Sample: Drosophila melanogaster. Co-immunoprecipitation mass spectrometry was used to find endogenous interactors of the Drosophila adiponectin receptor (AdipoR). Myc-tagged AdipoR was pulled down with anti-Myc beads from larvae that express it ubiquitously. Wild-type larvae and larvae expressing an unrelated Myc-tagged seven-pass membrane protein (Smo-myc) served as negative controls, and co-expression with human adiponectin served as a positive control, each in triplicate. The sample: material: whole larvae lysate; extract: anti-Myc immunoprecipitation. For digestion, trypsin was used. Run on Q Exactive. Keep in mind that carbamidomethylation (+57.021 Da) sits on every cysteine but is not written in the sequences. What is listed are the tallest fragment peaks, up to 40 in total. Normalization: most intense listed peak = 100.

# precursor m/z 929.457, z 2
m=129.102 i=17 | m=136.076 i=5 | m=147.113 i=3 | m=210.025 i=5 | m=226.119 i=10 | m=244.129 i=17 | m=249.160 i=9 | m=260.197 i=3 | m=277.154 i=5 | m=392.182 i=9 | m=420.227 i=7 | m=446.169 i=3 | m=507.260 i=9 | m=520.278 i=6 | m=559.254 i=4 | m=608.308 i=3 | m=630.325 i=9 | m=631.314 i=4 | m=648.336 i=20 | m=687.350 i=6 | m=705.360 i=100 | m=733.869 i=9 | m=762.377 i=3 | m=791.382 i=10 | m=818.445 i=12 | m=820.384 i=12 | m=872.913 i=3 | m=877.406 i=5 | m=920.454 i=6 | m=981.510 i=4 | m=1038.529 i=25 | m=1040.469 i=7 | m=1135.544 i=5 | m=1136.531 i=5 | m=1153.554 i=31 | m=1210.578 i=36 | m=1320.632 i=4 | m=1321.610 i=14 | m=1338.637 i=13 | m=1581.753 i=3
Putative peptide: LYDKQGN[Deamidated]GYIPTSCLK
ID confidence: 0.25
Fragment annotation: 147.113 -> y(1); 260.197 -> y(2); 420.227 -> y(3); 507.260 -> y(4); 608.308 -> y(5); 818.445 -> y(7); 981.510 -> y(8); 1038.529 -> y(9); 1210.578 -> y(11); 1338.637 -> y(12); 733.869 -> y(13)++; 1581.753 -> y(14); 791.382 -> y(14)++; 872.913 -> y(15)++; 277.154 -> b(2); 392.182 -> b(3); 520.278 -> b(4); 648.336 -> b(5); 705.360 -> b(6); 820.384 -> b(7); 877.406 -> b(8); 1040.469 -> b(9); 1153.554 -> b(10); 129.102 -> y(1)-H2O; 1320.632 -> y(12)-H2O; 1321.610 -> y(12)-NH3; 630.325 -> b(5)-H2O; 631.314 -> b(5)-NH3; 687.350 -> b(6)-H2O; 1135.544 -> b(10)-H2O; 1136.531 -> b(10)-NH3; 249.160 -> a(2); 920.454 -> p-H2O++; 244.129 -> internal DK; 446.169 -> internal PTSC; 559.254 -> internal PTSCL; 136.076 -> imm. Y